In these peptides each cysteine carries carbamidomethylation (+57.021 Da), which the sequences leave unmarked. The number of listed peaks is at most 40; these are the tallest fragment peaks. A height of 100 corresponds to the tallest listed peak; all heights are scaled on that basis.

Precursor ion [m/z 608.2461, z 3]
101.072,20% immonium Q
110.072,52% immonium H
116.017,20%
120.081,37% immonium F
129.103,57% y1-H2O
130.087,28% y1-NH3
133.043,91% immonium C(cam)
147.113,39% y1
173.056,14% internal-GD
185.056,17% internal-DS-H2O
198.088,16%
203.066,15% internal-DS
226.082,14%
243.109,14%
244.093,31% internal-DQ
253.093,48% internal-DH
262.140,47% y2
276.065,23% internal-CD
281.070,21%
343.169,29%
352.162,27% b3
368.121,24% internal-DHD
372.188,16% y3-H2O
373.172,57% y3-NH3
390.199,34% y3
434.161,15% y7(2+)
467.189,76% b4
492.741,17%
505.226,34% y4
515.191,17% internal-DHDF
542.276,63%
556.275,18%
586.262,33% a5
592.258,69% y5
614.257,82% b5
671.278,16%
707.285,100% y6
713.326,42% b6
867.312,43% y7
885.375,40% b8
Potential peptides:
1. VDHDFVGDACDSDQDK 99%
Molecular formula: C73H107N21O32S; Precursor mass error: +2.9 ppm; Matched intensity: 84%; Cleavages seen: 12 of 15; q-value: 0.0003; Protein match: Cartilage oligomeric matrix protein (COMP, F6U3D3); Organism: Equus caballus; Observed mass: 1821.716 Da; Termini: one end was not made by the enzyme; Order not shown by the fragments: V1-H3, G7-D8

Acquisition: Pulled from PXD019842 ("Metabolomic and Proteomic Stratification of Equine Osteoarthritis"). The sample material stems from Equus caballus. Recorded for this sample: material: synovial fluid; extract: ProteoMiner depleted. Proteins were proteolysed with trypsin. The mass spectrometer was Q Exactive.